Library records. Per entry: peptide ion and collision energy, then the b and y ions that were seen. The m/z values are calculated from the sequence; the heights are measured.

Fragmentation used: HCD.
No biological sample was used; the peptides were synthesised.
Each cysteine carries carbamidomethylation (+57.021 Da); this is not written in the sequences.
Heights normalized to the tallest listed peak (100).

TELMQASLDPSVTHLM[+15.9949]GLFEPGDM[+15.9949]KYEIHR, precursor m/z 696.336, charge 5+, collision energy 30
175.119 ... 15.3 [y1]
231.098 ... 64.0 [b2]
312.178 ... 7.6 [y2]
344.182 ... 46.8 [b3]
423.235 ... 2.8 [y6²⁺]
425.262 ... 8.2 [y3]
475.222 ... 12.0 [b4]
496.753 ... 19.2 [y7²⁺]
554.305 ... 7.9 [y4]
582.777 ... 5.5 [y9²⁺]
603.281 ... 14.7 [b5]
631.303 ... 100.0 [y10²⁺]
674.318 ... 19.3 [b6]
702.336 ... 6.5 [y17³⁺]
717.368 ... 18.5 [y5]
736.019 ... 9.3 [y18³⁺]
761.350 ... 9.1 [b7]
769.042 ... 4.4 [y19³⁺]
769.359 ... 15.0 [y12²⁺]
798.052 ... 13.1 [y20³⁺]
830.403 ... 83.3 [y21³⁺]
845.463 ... 9.4 [y6]
854.412 ... 10.3 [y14²⁺]
868.746 ... 17.8 [y22³⁺]
906.440 ... 6.0 [y23³⁺]
927.929 ... 4.1 [y15²⁺]
984.471 ... 6.9 [y16²⁺]
1103.525 ... 5.7 [y18²⁺]
1261.599 ... 12.7 [y10]

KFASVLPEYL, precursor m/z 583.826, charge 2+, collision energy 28
132.102 ... 30.8 [y1]
276.171 ... 1.4 [b2]
295.165 ... 71.1 [y2]
323.700 ... 1.2 [b6²⁺]
347.208 ... 3.5 [b3]
372.226 ... 7.1 [b7²⁺]
424.208 ... 1.9 [y3]
434.240 ... 1.8 [b4]
436.747 ... 5.4 [b8²⁺]
518.279 ... 5.5 [b9²⁺]
521.261 ... 58.7 [y4]
533.308 ... 17.3 [b5]
634.345 ... 12.9 [y5]
646.392 ... 81.3 [b6]
743.445 ... 3.3 [b7]
872.488 ... 100.0 [b8]
1035.551 ... 27.9 [b9]

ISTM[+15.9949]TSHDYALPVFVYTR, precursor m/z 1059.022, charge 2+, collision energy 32
175.119 ... 9.0 [y1]
201.123 ... 1.2 [b2]
276.167 ... 3.4 [y2]
302.171 ... 0.9 [b3]
439.230 ... 17.0 [y3]
449.206 ... 1.3 [b4]
538.298 ... 10.4 [y4]
550.254 ... 0.9 [b5]
685.367 ... 14.5 [y5]
740.883 ... 11.4 [y12²⁺]
774.345 ... 4.9 [b7]
784.399 ... 7.8 [y13²⁺]
834.923 ... 3.6 [y14²⁺]
881.488 ... 100.0 [y7]
889.372 ... 9.8 [b8]
908.440 ... 3.9 [y15²⁺]
958.964 ... 7.5 [y16²⁺]
994.572 ... 32.0 [y8]
1002.480 ... 8.6 [y17²⁺]
1052.435 ... 6.3 [b9]
1065.609 ... 32.4 [y9]
1123.472 ... 12.7 [b10]
1228.672 ... 46.8 [y10]
1236.557 ... 13.3 [b11]
1343.699 ... 49.3 [y11]
1480.758 ... 28.7 [y12]
1567.790 ... 15.1 [y13]
1668.838 ... 8.3 [y14]

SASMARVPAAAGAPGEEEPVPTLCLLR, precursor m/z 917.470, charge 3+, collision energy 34
159.076 ... 4.2 [b2]
175.119 ... 7.7 [y1]
246.108 ... 2.3 [b3]
288.203 ... 2.5 [y2]
377.149 ... 1.1 [b4]
401.287 ... 3.5 [y3]
436.226 ... 2.1 [b9²⁺]
436.755 ... 16.9 [y7²⁺]
448.186 ... 0.7 [b5]
471.745 ... 6.7 [b10²⁺]
507.263 ... 3.5 [b11²⁺]
534.815 ... 1.5 [y9²⁺]
535.774 ... 8.1 [b12²⁺]
561.318 ... 7.9 [y4]
571.293 ... 2.7 [b13²⁺]
604.287 ... 11.1 [b6]
674.402 ... 7.8 [y5]
703.356 ... 11.0 [b7]
728.379 ... 0.6 [y12²⁺]
775.449 ... 6.4 [y6]
805.416 ... 8.5 [y14²⁺]
871.445 ... 6.0 [b9]
872.502 ... 74.5 [y7]
942.483 ... 9.6 [b10]
971.571 ... 6.0 [y8]
1013.520 ... 8.9 [b11]
1068.623 ... 100.0 [y9]
1141.578 ... 64.2 [b13]
1197.666 ... 15.7 [y10]
1295.652 ... 1.5 [b15]
1296.667 ... 1.7 [y25²⁺]
1326.709 ... 11.8 [y11]
1424.695 ... 2.2 [b16]
1455.751 ... 2.6 [y12]
1512.773 ... 5.9 [y13]
1553.738 ... 2.0 [b17]
1609.825 ... 12.8 [y14]
1682.780 ... 3.0 [b18]

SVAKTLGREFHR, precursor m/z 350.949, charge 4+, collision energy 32
175.119 ... 42.2 [y1]
187.108 ... 5.4 [b2]
230.127 ... 1.4 [y3²⁺]
258.145 ... 1.2 [b3]
305.503 ... 0.7 [y7³⁺]
312.178 ... 3.7 [y2]
372.699 ... 1.0 [y5²⁺]
381.884 ... 1.1 [y9³⁺]
401.209 ... 14.8 [y6²⁺]
405.563 ... 1.6 [y10³⁺]
457.751 ... 25.4 [y7²⁺]
459.246 ... 4.8 [y3]
508.275 ... 100.0 [y8²⁺]
572.323 ... 21.9 [y9²⁺]
588.289 ... 4.8 [y4]
607.841 ... 14.0 [y10²⁺]

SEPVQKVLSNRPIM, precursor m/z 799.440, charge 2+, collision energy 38
150.058 ... 5.9 [y1]
217.082 ... 34.0 [b2]
314.135 ... 22.2 [b3]
360.195 ... 16.4 [y3]
413.203 ... 8.2 [b4]
630.339 ... 15.0 [y5]
691.403 ... 9.9 [y12²⁺]
717.371 ... 48.7 [y6]
830.455 ... 96.5 [y7]
929.524 ... 100.0 [y8]
1057.619 ... 66.6 [y9]
1185.677 ... 51.8 [y10]
1284.746 ... 19.0 [y11]
1381.798 ... 16.9 [y12]

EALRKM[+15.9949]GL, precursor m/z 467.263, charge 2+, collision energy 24
132.102 ... 3.0 [y1]
189.123 ... 11.7 [y2]
201.087 ... 19.3 [b2]
310.681 ... 2.2 [y5²⁺]
314.171 ... 2.1 [b3]
336.159 ... 26.3 [y3]
367.223 ... 38.6 [y6²⁺]
373.205 ... 38.7 [b6²⁺]
401.716 ... 66.4 [b7²⁺]
402.742 ... 100.0 [y7²⁺]
464.254 ... 16.6 [y4]
470.272 ... 19.4 [b4]
598.367 ... 54.7 [b5]
620.355 ... 20.8 [y5]
733.439 ... 31.3 [y6]
745.403 ... 7.4 [b6]
802.424 ... 4.7 [b7]

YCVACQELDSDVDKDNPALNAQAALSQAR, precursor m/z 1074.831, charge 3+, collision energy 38
175.119 ... 49.3 [y1]
246.156 ... 10.8 [y2]
324.101 ... 100.0 [b2]
423.170 ... 36.8 [b3]
461.247 ... 27.2 [y4]
494.207 ... 13.5 [b4]
574.331 ... 22.7 [y5]
645.368 ... 25.5 [y6]
716.405 ... 46.4 [y7]
834.445 ... 12.1 [y16²⁺]
844.464 ... 47.5 [y8]
915.501 ... 40.1 [y9]
1029.544 ... 62.4 [y10]
1142.628 ... 39.5 [y11]
1310.718 ... 69.0 [y13]
1424.760 ... 28.2 [y14]
1539.787 ... 12.4 [y15]

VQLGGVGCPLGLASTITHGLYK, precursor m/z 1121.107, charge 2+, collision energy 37
147.113 ... 14.4 [y1]
228.134 ... 100.0 [b2]
310.176 ... 13.2 [y2]
341.218 ... 6.1 [b3]
423.260 ... 4.4 [y3]
455.261 ... 7.3 [b5]
480.282 ... 36.4 [y4]
617.341 ... 46.2 [y5]
718.388 ... 49.8 [y6]
735.919 ... 6.4 [y14²⁺]
831.472 ... 10.3 [y7]
932.520 ... 10.4 [y8]
1019.552 ... 27.2 [y9]
1090.589 ... 28.1 [y10]
1203.673 ... 5.6 [y11]
1260.695 ... 35.4 [y12]
1373.779 ... 10.6 [y13]
1470.832 ... 47.7 [y14]
1687.884 ... 14.5 [y16]

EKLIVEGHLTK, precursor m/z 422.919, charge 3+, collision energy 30
147.113 ... 21.4 [y1]
248.160 ... 21.5 [y2]
249.655 ... 18.2 [y4²⁺]
258.145 ... 12.1 [b2]
278.166 ... 28.1 [y5²⁺]
342.687 ... 7.8 [y6²⁺]
361.245 ... 27.1 [y3]
371.229 ... 21.8 [b3]
392.222 ... 38.0 [y7²⁺]
448.764 ... 17.1 [y8²⁺]
453.756 ... 2.6 [b8²⁺]
484.313 ... 11.8 [b4]
498.303 ... 14.5 [y4]
505.306 ... 11.8 [y9²⁺]
555.325 ... 62.0 [y5]
560.822 ... 3.4 [b10²⁺]
569.353 ... 2.4 [y10²⁺]
583.381 ... 2.0 [b5]
684.367 ... 100.0 [y6]
783.436 ... 98.0 [y7]
896.520 ... 13.6 [y8]
906.504 ... 2.2 [b8]
1009.604 ... 0.6 [y9]

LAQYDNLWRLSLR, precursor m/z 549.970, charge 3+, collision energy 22
175.119 ... 0.2 [y1]
185.128 ... 21.6 [b2]
313.187 ... 9.4 [b3]
322.714 ... 1.8 [y5²⁺]
375.235 ... 0.3 [y3]
415.753 ... 3.7 [y6²⁺]
472.295 ... 1.7 [y7²⁺]
476.250 ... 1.7 [b4]
488.319 ... 0.9 [y4]
529.317 ... 4.7 [y8²⁺]
586.830 ... 14.1 [y9²⁺]
591.277 ... 0.9 [b5]
668.362 ... 60.2 [y10²⁺]
732.391 ... 100.0 [y11²⁺]
767.910 ... 40.2 [y12²⁺]

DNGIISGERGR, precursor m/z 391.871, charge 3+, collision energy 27
175.119 ... 10.1 [y1]
194.624 ... 3.2 [y3²⁺]
230.077 ... 8.3 [b2]
232.140 ... 1.0 [y2]
287.099 ... 6.9 [b3]
287.656 ... 4.2 [y5²⁺]
331.172 ... 25.0 [y6²⁺]
387.714 ... 100.0 [y7²⁺]
444.257 ... 12.1 [y8²⁺]
472.767 ... 52.3 [y9²⁺]
513.267 ... 2.1 [b5]
517.284 ... 3.2 [y4]
529.789 ... 3.8 [y10²⁺]
600.299 ... 1.2 [b6]
661.338 ... 3.3 [y6]
774.422 ... 1.0 [y7]